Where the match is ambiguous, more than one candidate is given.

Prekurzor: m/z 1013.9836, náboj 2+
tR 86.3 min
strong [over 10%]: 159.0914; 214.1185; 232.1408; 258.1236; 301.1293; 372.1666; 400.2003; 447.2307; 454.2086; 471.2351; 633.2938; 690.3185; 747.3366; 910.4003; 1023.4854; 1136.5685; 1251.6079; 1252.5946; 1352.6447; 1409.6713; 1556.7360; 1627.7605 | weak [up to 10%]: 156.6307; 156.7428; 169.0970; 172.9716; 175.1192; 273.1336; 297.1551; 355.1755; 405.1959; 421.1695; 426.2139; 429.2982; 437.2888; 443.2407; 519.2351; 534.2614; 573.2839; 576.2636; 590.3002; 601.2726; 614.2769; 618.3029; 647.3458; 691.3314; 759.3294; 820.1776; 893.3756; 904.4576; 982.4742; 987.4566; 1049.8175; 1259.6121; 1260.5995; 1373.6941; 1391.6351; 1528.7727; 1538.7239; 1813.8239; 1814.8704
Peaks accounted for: y1 +R = 175.1192; y2 +G = 232.1408; y4 +SQ = 447.2307; y6 +GE = 633.2938; y7 +G = 690.3185; y8 +G = 747.3366; y9 +Y = 910.4003; y10 +L = 1023.4854; y11 +I = 1136.5685; y12 +D = 1251.6079; y13 +T = 1352.6447; y14 +G = 1409.6713; y15 +F = 1556.7360; y16 +A = 1627.7605; b2 +VN = 214.1185; b3 +W = 400.2003; b4 +A = 471.2351; b5 +F = 618.3029; y9-NH3 = 893.3756; y15-H2O = 1538.7239; b4-NH3 = 454.2086; b5-NH3 = 601.2726; b9-NH3 = 987.4566; a4 = 443.2407; int. WA = 258.1236; int. NW-CO = 273.1336; int. NW = 301.1293; int. NWA = 372.1666; int. FGTD = 421.1695; int. NWAF = 519.2351; W immonium = 159.0914
Matches:
#1 VNWAFGTDILYGGGESQGR (confident, 99%)
PTMs: none
Formula: C90H131N25O29
Calculated monoisotopic mass: 2025.9545 Da
Error: -0.9 ppm
Share of listed intensity explained: 86%
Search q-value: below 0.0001
Protein: Amidohydrolase (Pden_3588, A1B812)
Position in protein: 380-398
Protein's organism: Paracoccus denitrificans
Observed mass: 2025.953 Da

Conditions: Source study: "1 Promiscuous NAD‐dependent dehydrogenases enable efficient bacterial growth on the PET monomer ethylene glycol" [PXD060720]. Taxon: Paracoccus denitrificans SD1. Experimental condition: material: cells. The proteins had been digested by trypsin. Peptides were fragmented with HCD and the spectra were recorded on Orbitrap Exploris 480.